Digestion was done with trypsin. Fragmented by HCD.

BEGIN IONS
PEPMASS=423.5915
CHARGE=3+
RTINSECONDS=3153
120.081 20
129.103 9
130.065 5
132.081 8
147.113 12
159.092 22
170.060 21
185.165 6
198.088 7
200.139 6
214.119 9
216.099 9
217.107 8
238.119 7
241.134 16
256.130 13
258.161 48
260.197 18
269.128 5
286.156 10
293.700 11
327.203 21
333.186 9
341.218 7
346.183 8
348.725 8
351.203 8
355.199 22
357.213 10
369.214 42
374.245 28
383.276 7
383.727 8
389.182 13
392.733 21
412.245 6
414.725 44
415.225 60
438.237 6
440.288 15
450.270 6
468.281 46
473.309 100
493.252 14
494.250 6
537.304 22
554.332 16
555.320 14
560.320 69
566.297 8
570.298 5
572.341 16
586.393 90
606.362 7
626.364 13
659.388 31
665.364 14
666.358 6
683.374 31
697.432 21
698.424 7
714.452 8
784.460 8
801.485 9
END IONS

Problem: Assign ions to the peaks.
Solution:
- y(1), 147.113
- y(2), 260.197
- y(3), 374.245
- y(4), 473.309
- y(5), 586.393
- y(5)++, 293.700
- y(6), 714.452
- y(7), 801.485
- b(4), 369.214
- b(5), 468.281
- b(6), 555.320
- b(7), 683.374
- y(1)-H2O, 129.103
- y(3)-NH3, 357.213
- y(6)-NH3, 697.432
- y(7)-NH3, 784.460
- y(7)-NH3++, 392.733
- b(4)-H2O, 351.203
- b(5)-H2O, 450.270
- b(6)-H2O, 537.304
- b(7)-H2O, 665.364
- a(4), 341.218
- a(5), 440.288
- int. SQ-H2O, 198.088
- int. VN, 214.119
- int. SQ, 216.099
- int. PSA-H2O, 238.119
- int. PSA, 256.130
- int. LVN, 327.203
- int. PSAV, 355.199

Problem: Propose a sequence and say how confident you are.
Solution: LPSAVSQLVNLK (prob. 99%)

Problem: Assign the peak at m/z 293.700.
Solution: m/z 293.700 is y(5)++: the last 5 residues (LVNLK), charge 2+.